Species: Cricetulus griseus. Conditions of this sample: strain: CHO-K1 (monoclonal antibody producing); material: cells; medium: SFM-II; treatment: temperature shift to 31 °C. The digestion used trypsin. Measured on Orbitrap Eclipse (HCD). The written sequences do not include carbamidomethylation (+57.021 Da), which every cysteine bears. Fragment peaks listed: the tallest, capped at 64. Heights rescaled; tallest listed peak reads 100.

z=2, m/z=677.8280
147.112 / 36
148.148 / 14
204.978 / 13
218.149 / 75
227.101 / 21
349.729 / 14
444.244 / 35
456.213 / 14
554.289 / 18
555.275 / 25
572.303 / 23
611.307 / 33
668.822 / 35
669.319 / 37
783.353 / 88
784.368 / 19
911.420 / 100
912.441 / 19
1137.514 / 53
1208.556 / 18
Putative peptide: RPLEDGDQPEAK, probability 0.90
Formula: C56H91N17O22
Precursor mass error: -8.1 ppm
Explained intensity: 89%
Cleavages seen: 5 of 11
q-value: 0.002
From protein: Far upstream element-binding protein 1 (H671_1g1605, A0A098KXA8)
Protein positions: 64-75
Taxon: Cricetulus griseus
Neutral mass: 1353.641 Da
Stretches of unproven order: R1-D5, G6-D7, P9-E10
Fragment matches:
- y1, 147.112
- y2, 218.149
- int. PE, 227.101
- y4, 444.244
- b8²⁺, 456.213
- y5-H2O, 554.289
- y5-NH3, 555.275
- y5, 572.303
- b5, 611.307
- parent-H2O²⁺, 668.822
- parent-NH3²⁺, 669.319
- b7, 783.353
- b8, 911.420
- b10, 1137.514
- b11, 1208.556